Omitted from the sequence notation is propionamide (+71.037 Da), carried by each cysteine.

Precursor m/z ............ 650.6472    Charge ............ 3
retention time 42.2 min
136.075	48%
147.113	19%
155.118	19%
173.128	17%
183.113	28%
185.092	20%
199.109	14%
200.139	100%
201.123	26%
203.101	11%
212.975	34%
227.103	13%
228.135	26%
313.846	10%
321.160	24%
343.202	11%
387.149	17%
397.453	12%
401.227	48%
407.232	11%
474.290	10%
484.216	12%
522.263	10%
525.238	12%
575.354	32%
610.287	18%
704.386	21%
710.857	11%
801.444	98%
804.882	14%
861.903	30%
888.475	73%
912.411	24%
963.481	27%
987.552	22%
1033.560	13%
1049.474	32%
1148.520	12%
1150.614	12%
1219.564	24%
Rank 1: NLDSTTVAVHGEEIYCK
Confidence in the match: very high
Lower-ranked matches: n/a
Mods: only the fixed ones; Elemental formula: C83H132N22O30S; Calculated monoisotopic mass: 1948.9200 Da; Error: -0.1 ppm; Share of listed intensity explained: 38%; Backbone bonds with an ion: 8 of 16; Protein: Cysteine and glycine-rich protein 1 (CSRP1, Q3MHY1); Protein positions: 43-59; Residues whose order the peaks leave open: N1-L2, D3-V7, G11-I14
Ions assigned: y1 +K 147.11; y2 +C 321.16; y3 +Y 484.22; y7 912.41; y8 +H 1049.47; y8++ 525.24; y9 +V 1148.52; y10 +A 1219.56; y10++ 610.29; y15++ 861.90; b2 +NL 228.14; a2 200.14; Y immonium 136.08
Likely also present: LSVEKDQYVSPETVTVR [z=3] - b2 201.12; y5 575.35; y7 801.44; y8 888.48; b8 963.48; y10 1150.61

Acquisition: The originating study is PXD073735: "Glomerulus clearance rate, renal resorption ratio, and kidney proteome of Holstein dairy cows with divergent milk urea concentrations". The biological source of the sample is Bos taurus. The sample: strain: German Holstein; material: kidney cortex and medulla; medium: total mixed ration, 15% crude protein. Protease used: trypsin. MS instrument: Q Exactive HF.